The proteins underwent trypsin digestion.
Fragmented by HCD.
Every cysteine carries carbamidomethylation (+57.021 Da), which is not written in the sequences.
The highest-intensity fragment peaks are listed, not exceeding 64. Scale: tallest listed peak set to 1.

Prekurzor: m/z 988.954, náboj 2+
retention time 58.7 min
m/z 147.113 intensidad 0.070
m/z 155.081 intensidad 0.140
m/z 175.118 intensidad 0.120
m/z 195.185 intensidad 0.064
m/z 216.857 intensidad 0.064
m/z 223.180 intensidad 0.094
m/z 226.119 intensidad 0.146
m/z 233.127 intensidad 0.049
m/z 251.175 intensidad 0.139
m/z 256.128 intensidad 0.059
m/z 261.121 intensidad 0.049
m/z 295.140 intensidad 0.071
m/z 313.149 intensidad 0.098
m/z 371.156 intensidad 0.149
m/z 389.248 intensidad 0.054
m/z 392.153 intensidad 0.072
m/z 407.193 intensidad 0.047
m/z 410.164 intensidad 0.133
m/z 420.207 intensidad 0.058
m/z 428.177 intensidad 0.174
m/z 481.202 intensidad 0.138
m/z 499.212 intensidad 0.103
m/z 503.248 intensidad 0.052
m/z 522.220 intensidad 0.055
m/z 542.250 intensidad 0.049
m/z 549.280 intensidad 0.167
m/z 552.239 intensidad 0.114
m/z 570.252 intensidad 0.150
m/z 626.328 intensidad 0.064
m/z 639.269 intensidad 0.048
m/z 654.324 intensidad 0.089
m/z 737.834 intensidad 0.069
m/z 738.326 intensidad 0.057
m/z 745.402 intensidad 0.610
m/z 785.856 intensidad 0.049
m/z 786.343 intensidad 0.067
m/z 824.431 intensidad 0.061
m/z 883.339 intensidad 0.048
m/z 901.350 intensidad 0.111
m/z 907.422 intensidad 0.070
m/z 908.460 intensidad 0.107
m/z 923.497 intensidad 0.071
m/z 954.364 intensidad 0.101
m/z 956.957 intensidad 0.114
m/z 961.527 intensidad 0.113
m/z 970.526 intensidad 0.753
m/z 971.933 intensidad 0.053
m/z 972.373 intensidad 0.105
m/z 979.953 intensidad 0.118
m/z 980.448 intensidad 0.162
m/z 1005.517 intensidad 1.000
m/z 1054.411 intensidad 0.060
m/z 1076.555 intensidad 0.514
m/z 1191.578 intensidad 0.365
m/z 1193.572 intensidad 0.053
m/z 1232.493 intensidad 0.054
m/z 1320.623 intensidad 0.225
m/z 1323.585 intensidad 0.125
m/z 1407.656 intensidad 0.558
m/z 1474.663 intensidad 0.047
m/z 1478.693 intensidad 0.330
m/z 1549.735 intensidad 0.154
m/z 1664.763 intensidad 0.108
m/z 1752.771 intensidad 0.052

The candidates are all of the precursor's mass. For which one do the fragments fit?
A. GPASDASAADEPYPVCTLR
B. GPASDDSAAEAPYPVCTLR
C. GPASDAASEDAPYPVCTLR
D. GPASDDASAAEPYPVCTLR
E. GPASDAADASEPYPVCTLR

Select C (GPASDAASEDAPYPVCTLR).

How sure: 99%
Peak labels: 175.118 y1 +R; 389.248 y3 +TL; 549.280 y4 +C; 745.402 y6 +PV; 908.460 y7 +Y; 1005.517 y8 +P; 1076.555 y9 +A; 1191.578 y10 +D; 1320.623 y11 +E; 1407.656 y12 +S; 1478.693 y13 +A; 1549.735 y14 +A; 1664.763 y15 +D; 155.081 b2 +GP; 226.119 b3 +A; 313.149 b4 +S; 428.177 b5 +D; 499.212 b6 +A; 570.252 b7 +A; 901.350 b10 +SED; 1232.493 b13 +APY; 295.140 b4-H2O; 410.164 b5-H2O; 481.202 b6-H2O; 552.239 b7-H2O; 639.269 b8-H2O; 883.339 b10-H2O; 979.953 precursor-H2O++; 980.448 precursor-NH3++; 233.127 PY-CO internal; 256.128 PAS internal; 261.121 PY internal; 371.156 PASD internal